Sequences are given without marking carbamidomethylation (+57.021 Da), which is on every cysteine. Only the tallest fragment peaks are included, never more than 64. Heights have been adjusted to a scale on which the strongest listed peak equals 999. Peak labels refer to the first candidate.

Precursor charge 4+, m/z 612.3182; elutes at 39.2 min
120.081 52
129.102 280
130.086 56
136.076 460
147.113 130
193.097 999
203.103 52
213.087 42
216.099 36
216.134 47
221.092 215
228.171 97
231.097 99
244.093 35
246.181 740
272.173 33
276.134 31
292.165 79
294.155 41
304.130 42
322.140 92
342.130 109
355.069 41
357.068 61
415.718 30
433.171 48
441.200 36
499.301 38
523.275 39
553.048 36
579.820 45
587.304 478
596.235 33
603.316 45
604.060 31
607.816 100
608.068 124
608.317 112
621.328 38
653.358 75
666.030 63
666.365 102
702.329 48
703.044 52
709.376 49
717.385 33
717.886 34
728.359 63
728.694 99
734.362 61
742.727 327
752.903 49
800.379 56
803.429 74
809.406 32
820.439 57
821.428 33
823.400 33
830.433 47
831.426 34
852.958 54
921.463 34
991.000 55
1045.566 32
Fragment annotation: y1 (147.113), y2 (246.181), y5 (587.304), y5^2 (294.155), y6 (702.329), y7 (830.433), y7^2 (415.718), y9^2 (523.275), y10^2 (579.820), y11^2 (653.358), y12^2 (717.385), y13^2 (752.903), y14^2 (803.429), y15^2 (852.958), y17^3 (666.030), y19^3 (742.727), b2 (221.092), b3 (322.140), b19^3 (734.362), y1-18 (129.102), y1-17 (130.086), y2-18 (228.171), b3-18 (304.130), b4-18 (433.171), b5-18 (596.235), b7-18 (823.400), a2 (193.097), precursor-18^4 (607.816), int. TE-28 (203.103), int. DP (213.087), int. SK (216.134), int. TE (231.097), int. QF (276.134), int. YK (292.165), int. DPE (342.130), int. PEDV (441.200), F immonium (120.081), Y immonium (136.076), precursor-18^4 13C (608.068), precursor-18^4 13C2 (608.317), y17^3 13C (666.365), y12^2 13C (717.886)
Call: GYTEYKVTAQFISKKDPEDVK (prob. 0.99)
Calculated monoisotopic mass: 2445.2428 Da; Precursor error: +0.4 ppm; Protein match: Sorting nexin-15 (SNX15, Q9NRS6); Position in protein: 24-44; Organism: Homo sapiens; Measured neutral mass: 2445.244 Da; Order taken from the database: G1-Y2, Y5-K6, S13-K14, P17-D19

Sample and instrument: Sample source (organism): Homo sapiens. The proteins underwent trypsin digestion. Tandem mass spectra were obtained by HCD.